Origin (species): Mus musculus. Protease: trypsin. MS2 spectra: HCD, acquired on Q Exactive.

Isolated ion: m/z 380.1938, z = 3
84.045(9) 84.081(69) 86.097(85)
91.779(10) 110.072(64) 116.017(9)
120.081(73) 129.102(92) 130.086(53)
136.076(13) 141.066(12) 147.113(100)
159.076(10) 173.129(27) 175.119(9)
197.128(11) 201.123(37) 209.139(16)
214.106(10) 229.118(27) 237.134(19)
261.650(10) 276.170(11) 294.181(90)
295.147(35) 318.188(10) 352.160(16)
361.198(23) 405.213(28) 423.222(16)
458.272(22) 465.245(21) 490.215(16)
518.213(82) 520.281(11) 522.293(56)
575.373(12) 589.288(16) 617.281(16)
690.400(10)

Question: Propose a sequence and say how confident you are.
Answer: SRGC(cam)GVVEFK, 0.99

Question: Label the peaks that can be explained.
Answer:
147.11	y1 +K
294.18	y2 +F
423.22	y3 +E
522.29	y4 +V
261.65	y4 2+
518.21	b5
617.28	b6 +V
129.10	y1-H2O
130.09	y1-NH3
276.17	y2-H2O
405.21	y3-H2O
490.22	a5
589.29	a6
201.12	internal VE-CO
229.12	internal VE
84.05	imm(E-H2O)
84.08	imm(K-NH3)
120.08	imm(F)

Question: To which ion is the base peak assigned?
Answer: m/z 147.113 = y1; the last residue (K), charge 1+.

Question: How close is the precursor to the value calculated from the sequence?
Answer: The error is -0.4 ppm relative to the theoretical m/z of 380.1940.

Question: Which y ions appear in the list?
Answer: y1, y2, y3 and y4.

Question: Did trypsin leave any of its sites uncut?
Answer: The enzyme failed to cut after R2, giving a count of 1.